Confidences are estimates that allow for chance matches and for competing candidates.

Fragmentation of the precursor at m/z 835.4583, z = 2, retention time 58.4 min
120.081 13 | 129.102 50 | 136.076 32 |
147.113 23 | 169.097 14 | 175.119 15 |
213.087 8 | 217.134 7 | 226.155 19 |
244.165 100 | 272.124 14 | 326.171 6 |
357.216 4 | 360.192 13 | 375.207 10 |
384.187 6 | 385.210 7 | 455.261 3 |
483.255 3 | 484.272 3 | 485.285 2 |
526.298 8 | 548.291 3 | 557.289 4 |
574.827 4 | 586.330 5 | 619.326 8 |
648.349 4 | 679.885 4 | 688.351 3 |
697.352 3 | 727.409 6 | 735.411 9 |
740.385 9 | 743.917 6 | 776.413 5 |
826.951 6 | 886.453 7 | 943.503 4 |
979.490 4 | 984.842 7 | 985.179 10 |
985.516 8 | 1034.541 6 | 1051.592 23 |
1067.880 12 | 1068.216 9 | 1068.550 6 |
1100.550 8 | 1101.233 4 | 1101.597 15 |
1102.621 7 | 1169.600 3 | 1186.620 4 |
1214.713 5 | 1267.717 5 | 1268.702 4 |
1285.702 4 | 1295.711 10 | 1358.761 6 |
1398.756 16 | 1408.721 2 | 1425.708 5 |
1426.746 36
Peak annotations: y1 = 147.113, y2 = 244.165, y3 = 375.207, y5 = 619.326, y8 = 943.503, y10 = 1186.620, y11 = 1285.702, y13²⁺ = 735.411, b3 = 272.124, b4 = 385.210, b5 = 484.272, b7 = 727.409, b10 = 1051.592, b10²⁺ = 526.298, b11²⁺ = 574.827, b12 = 1295.711, b12²⁺ = 648.349, b13 = 1426.746, y1-H2O = 129.102, y2-H2O = 226.155, y10-NH3 = 1169.600, y11-H2O = 1267.717, y11-NH3 = 1268.702, b13-H2O = 1408.721, a4 = 357.216, a13 = 1398.756, p-NH3²⁺ = 826.951, immonium F = 120.081
Best hit: EAAIVSRPLNPFMPK, confident
Chemical formula: C76H124N20O20S
Calculated mass: 1668.9021 Da
Precursor error: -0.1 ppm
Share of listed intensity explained: 60%
Bond coverage: 10 of 14
From protein: Nitric oxide synthase-interacting protein (Nosip, Q9D6T0)
Species: Mus musculus
Precursor neutral mass: 1668.902 Da

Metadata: Source species: Mus musculus. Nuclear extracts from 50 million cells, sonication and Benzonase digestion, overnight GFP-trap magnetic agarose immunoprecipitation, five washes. Experimental condition: material: nuclear extract; extract: GFP-trap immunoprecipitate. The protein sample was treated with trypsin for digestion. Tandem mass spectra were obtained on Q Exactive HF-X by means of HCD fragmentation.